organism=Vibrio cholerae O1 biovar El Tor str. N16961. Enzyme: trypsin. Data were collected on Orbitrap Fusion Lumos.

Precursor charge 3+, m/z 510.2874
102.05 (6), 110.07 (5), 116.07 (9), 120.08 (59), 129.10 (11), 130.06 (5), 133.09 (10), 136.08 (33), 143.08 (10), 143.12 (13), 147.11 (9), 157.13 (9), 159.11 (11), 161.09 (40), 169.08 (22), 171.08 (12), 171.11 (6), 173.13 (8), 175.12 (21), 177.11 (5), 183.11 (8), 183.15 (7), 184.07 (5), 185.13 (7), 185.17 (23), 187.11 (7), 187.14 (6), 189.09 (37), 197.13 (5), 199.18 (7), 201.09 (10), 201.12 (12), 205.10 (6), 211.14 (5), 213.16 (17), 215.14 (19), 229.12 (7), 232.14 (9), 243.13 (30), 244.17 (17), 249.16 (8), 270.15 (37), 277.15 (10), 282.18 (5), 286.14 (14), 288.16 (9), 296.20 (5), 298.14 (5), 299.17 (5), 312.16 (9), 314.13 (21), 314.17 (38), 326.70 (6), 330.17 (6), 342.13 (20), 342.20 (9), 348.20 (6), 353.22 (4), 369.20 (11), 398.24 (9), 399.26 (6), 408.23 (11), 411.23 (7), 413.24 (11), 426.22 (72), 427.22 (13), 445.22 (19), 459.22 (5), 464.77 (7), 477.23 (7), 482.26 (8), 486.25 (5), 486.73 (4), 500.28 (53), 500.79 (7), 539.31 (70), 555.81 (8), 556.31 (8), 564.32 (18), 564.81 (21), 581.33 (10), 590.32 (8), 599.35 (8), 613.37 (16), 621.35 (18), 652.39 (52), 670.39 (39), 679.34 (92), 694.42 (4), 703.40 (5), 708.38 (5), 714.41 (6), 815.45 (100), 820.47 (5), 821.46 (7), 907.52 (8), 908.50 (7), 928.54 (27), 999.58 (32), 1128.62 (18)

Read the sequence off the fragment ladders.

The precursor at m/z 510.2874 with charge 3+ has a neutral mass of 1527.840 Da.

y ions, from the C-terminus, starting at water plus a proton (19.018):
y1 175.12: +156.10 = R
y2 232.14: +57.02 = G
y3 369.20: +137.06 = H
y4 426.22: +57.02 = G
y5 539.31: +113.09 = L/I
y6 652.39: +113.08 = L/I
y7 815.45: +163.06 = Y
y8 928.54: +113.09 = L/I
y9 999.58: +71.04 = A
y10 1128.62: +129.04 = E
From the end of the y ladder to the whole peptide (MH+): 400.23 = unidentified residues

b series, read from the N-terminus, starting from a proton (1.007):
b2 189.09: +188.08 = a gap consistent with S + T
b3 288.16: +99.07 = V
b(n) 714.41: +426.25 = unidentified residues

Given the precursor mass, the b ion at 288.16 and the y ion at 1128.62 break bonds that are 113.07 apart: L/I

Sequence with mass gaps: [188.08]VLEALYLLGHGR. I and L are not distinguished.

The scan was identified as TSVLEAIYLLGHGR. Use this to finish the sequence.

188.08 = TS (calculated 188.080)
Peptide mass: 1527.841 Da (calculated).

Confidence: 0.99
Fragment ions: 815.45: y7, 426.22: y4, 539.31: y5, 652.39: y6, 161.09: a2, 314.17: internal-LEA, 189.09: b2, 270.15: b3-H2O, 136.08: immonium Y, 999.58: y9, 243.13: internal-LE, 928.54: y8, 185.17: internal-VL-CO, 564.81: y10^2, 175.12: y1, 215.14: internal-LE-CO, 621.35: y11^2, 1128.62: y10, 213.16: internal-VL, 143.12: internal-LG-CO, 171.08: b2-H2O, 408.23: y7^2, 369.20: y3, 159.11: internal-SV-CO, 413.24: internal-VLEA, 277.15: internal-IY, 201.09: internal-EA, 288.16: b3, 157.13: internal-AI-CO, 342.20: internal-VLE, 232.14: y2, 556.31: y10-H2O^2+i, 249.16: internal-IY-CO, 555.81: y10-H2O^2, 185.13: internal-AI, 187.11: internal-SV, 477.23: internal-EAIY, 464.77: y8^2, 171.11: internal-LG, 714.41: b7, 326.70: y6^2, 102.05: immonium E, 110.07: immonium H